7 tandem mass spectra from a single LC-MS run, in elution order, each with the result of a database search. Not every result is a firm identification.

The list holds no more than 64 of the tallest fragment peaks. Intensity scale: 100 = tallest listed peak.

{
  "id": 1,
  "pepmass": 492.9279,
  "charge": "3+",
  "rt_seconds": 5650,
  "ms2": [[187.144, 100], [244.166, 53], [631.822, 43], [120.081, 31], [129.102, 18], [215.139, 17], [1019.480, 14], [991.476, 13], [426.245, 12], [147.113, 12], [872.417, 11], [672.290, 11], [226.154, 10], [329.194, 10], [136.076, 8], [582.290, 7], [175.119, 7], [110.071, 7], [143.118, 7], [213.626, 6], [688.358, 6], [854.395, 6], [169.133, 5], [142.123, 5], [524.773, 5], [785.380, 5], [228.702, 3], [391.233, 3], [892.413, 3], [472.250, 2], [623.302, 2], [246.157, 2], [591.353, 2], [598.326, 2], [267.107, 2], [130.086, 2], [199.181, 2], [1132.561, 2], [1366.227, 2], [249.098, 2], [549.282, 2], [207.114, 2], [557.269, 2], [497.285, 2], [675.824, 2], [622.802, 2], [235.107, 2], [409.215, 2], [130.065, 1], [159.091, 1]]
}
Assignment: TLVDRADDLSFPK
Chance of being right: 99%
Measured neutral mass: 1475.762 Da; Termini: one end was not made by the enzyme
Identified fragments:
| m/z | ion |
|---|---|
| 187.144 | a2 |
| 244.166 | y2 |
| 631.822 | y11^2+ |
| 120.081 | immonium F |
| 129.102 | y1-H2O |
| 215.139 | b2 |
| 147.113 | y1 |
| 226.154 | y2-H2O |
| 582.290 | y10^2+ |
| 688.358 | y12^2+ |
| 524.773 | y9^2+ |
| 391.233 | y3 |
| 623.302 | y11-NH3^2+ |
| 591.353 | y5 |
| 130.086 | y1-NH3 |
| 207.114 | internal-SF-CO |
| 235.107 | internal-SF |

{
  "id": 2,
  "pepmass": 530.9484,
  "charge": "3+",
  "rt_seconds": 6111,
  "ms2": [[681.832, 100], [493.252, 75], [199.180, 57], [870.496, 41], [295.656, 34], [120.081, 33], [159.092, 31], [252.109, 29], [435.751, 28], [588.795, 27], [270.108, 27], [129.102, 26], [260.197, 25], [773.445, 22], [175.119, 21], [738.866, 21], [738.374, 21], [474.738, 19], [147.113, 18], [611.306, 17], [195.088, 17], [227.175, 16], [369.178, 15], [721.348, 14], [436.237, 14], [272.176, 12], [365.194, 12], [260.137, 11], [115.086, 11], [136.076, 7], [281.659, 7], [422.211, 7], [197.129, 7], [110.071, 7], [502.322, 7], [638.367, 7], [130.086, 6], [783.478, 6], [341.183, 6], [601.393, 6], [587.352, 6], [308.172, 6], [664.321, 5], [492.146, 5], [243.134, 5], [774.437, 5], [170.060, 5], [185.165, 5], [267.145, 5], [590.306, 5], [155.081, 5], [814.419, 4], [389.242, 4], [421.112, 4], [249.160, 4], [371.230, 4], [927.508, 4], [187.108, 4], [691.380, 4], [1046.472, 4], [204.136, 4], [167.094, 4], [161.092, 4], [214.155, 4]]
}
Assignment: (cam)-GHIGAPMPGDVLELK
Chance of being right: 40%
Runners-up: GH(cam)IGAPMPGDVLELK (30%)
Measured neutral mass: 1589.823 Da
Identified fragments (first sequence):
| m/z | ion |
|---|---|
| 493.252 | b5 |
| 870.496 | y8 |
| 295.656 | b6^2+ |
| 252.109 | b2 |
| 435.751 | y8^2+ |
| 270.108 | internal-PGD |
| 129.102 | y1-H2O |
| 260.197 | y2 |
| 773.445 | y7 |
| 147.113 | y1 |
| 611.306 | internal-PGDVLE |
| 369.178 | internal-PGDV |
| 721.348 | b7 |
| 365.194 | b3 |
| 422.211 | b4 |
| 110.071 | immonium H |
| 502.322 | y4 |
| 130.086 | y1-NH3 |
| 601.393 | y5 |
| 308.172 | internal-HIG |
| 590.306 | b6 |
| 389.242 | y3 |
| 371.230 | y3-H2O |

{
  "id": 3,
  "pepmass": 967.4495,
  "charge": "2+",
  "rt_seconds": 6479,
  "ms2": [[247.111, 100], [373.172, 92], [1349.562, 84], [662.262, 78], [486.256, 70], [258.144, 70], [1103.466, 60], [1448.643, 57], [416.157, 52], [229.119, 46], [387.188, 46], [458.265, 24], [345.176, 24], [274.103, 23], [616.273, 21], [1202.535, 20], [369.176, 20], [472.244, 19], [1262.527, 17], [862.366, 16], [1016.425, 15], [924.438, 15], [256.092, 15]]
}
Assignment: IDTGVVSGDEVSIHYDPM
Chance of being right: 90%
Measured neutral mass: 1932.884 Da; Termini: one end was not made by the enzyme
Identified fragments:
| m/z | ion |
|---|---|
| 247.111 | y2 |
| 373.172 | internal-DTGV |
| 1349.562 | y12 |
| 662.262 | y5 |
| 486.256 | b5 |
| 258.144 | internal-TGV |
| 1448.643 | y13 |
| 416.157 | internal-HYD |
| 229.119 | b2 |
| 387.188 | b4 |
| 458.265 | a5 |
| 274.103 | internal-DTG |
| 369.176 | b4-H2O |
| 1262.527 | y11 |
| 256.092 | internal-DTG-H2O |

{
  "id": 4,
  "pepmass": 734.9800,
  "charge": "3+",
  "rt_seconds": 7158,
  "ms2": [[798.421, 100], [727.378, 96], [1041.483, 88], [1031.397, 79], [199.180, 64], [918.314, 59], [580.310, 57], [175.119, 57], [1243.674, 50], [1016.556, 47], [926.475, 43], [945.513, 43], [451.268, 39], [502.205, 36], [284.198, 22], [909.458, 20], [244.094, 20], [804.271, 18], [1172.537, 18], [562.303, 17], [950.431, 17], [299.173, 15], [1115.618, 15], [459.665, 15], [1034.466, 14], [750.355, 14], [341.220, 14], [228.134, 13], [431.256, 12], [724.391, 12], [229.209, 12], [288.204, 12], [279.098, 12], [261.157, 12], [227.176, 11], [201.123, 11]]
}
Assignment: YGNHGC(cam)N(deam)GGLMDQAFEYIR
Chance of being right: 85%
Runners-up: YGN(deam)HGC(cam)NGGLMDQAFEYIR (15%)
Measured neutral mass: 2201.918 Da
Identified fragments (first sequence):
| m/z | ion |
|---|---|
| 798.421 | y6 |
| 727.378 | y5 |
| 1041.483 | y8 |
| 1031.397 | b10 |
| 918.314 | b9 |
| 580.310 | y4 |
| 175.119 | y1 |
| 926.475 | y7 |
| 451.268 | y3 |
| 909.458 | y7-NH3 |
| 244.094 | internal-DQ |
| 804.271 | b7 |
| 1172.537 | y9 |
| 562.303 | y4-H2O |
| 459.665 | b9^2+ |
| 228.134 | internal-GGL |
| 288.204 | y2 |

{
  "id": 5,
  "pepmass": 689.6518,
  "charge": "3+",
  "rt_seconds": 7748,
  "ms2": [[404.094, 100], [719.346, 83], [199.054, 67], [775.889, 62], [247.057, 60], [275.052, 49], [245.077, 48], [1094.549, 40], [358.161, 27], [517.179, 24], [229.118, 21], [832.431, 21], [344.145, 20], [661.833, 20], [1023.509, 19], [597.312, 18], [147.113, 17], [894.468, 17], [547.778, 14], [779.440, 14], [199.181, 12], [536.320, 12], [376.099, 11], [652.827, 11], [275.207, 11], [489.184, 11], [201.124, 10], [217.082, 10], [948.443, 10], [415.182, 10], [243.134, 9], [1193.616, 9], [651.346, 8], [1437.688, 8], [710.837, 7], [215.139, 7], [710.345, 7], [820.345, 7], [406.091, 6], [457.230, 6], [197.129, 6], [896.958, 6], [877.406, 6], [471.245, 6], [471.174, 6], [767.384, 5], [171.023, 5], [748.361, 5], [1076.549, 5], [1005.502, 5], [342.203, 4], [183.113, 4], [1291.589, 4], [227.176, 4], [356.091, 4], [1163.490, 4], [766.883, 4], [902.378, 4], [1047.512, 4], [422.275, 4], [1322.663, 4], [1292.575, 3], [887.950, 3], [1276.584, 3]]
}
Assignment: C(pyrocam)MELIDEVAEDKDNFKK
Chance of being right: 75%
Measured neutral mass: 2065.934 Da
Identified fragments:
| m/z | ion |
|---|---|
| 404.094 | b3 |
| 719.346 | y12^2+ |
| 775.889 | y13^2+ |
| 247.057 | a2 |
| 275.052 | b2 |
| 245.077 | internal-DE |
| 1094.549 | y9 |
| 358.161 | internal-IDE |
| 517.179 | b4 |
| 229.118 | internal-ID |
| 832.431 | y14^2+ |
| 344.145 | internal-DEV |
| 661.833 | y11^2+ |
| 1023.509 | y8 |
| 597.312 | y10^2+ |
| 147.113 | y1 |
| 894.468 | y7 |
| 547.778 | y9^2+ |
| 779.440 | y6 |
| 199.181 | internal-LI-CO |
| 536.320 | y4 |
| 376.099 | a3 |
| 652.827 | y11-H2O^2+ |
| 275.207 | y2 |
| 489.184 | a4 |
| 201.124 | internal-ID-CO |
| 217.082 | internal-DE-CO |
| 415.182 | internal-DEVA |
| 243.134 | internal-EL |
| 1193.616 | y10 |
| 651.346 | y5 |
| 1437.688 | y12 |
| 710.837 | y12-NH3^2+ |
| 215.139 | internal-EL-CO |
| 710.345 | y12-H2O^2+ |
| 457.230 | internal-IDEV |
| 896.958 | y15^2+ |
| 471.245 | internal-ELID |
| 767.384 | y13-H2O^2+ 13C |
| 1005.502 | y8-H2O |
| 342.203 | internal-LID |
| 227.176 | internal-LI |
| 766.883 | y13-H2O^2+ |
| 422.275 | y3 |
| 1322.663 | y11 |
| 887.950 | y15-H2O^2+ |

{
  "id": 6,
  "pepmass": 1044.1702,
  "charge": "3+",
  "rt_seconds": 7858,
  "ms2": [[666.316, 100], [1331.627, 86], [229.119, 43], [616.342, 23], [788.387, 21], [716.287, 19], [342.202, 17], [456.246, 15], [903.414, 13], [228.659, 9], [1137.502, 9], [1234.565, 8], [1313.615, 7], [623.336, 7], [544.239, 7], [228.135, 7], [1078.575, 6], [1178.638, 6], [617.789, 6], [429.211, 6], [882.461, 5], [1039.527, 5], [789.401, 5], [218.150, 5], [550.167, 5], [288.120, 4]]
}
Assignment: DILNPVETLTVSETSAEPPSFDGN(deam)GINNAK
Chance of being right: 85%
Measured neutral mass: 3129.489 Da
Identified fragments:
| m/z | ion |
|---|---|
| 666.316 | y13^2+ |
| 1331.627 | y13 |
| 229.119 | b2 |
| 616.342 | y6 |
| 788.387 | y8 |
| 342.202 | b3 |
| 456.246 | b4 |
| 903.414 | y9 |
| 1234.565 | y12 |
| 1313.615 | y13-H2O |
| 544.239 | internal-PPSFD |
| 228.135 | internal-LN |
| 1078.575 | b10-H2O |
| 1178.638 | b11-NH3 |
| 617.789 | y12^2+ |
| 429.211 | y4-NH3 |
| 882.461 | b8 |
| 218.150 | y2 |
| 288.120 | internal-SAE |

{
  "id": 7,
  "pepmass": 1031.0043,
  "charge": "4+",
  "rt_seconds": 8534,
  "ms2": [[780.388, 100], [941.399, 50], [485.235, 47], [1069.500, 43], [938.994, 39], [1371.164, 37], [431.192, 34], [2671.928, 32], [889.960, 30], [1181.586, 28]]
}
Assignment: EGAQVPLDGSNITVPGFEN(deam)GNFVGPTILAGVKPNMTC(cam)YR
Chance of being right: 50%
Runners-up: EGAQVPLDGSNITVPGFENGN(deam)FVGPTILAGVKPNMTC(cam)YR (5%)
Measured neutral mass: 4119.988 Da
Identified fragments (first sequence):
| m/z | ion |
|---|---|
| 941.399 | y7 |
| 485.235 | b5 |
| 1069.500 | y8 |
| 938.994 | y17^2+ |
| 431.192 | internal-PGFE |
| 1181.586 | b12 |

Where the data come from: Sample source (organism): Caenorhabditis elegans. Recorded for this sample: material: whole animals, neuronal proteins labelled by TurboID; genotype: pan-neuronal pkc-1(A160E) gain of function; pan-neuronal TurboID; time: young adult; extract: streptavidin-enriched proteins, total peptides. Peptides were generated by digestion with trypsin. The peptide ions were fragmented by HCD; the mass spectrometer was Q Exactive HF.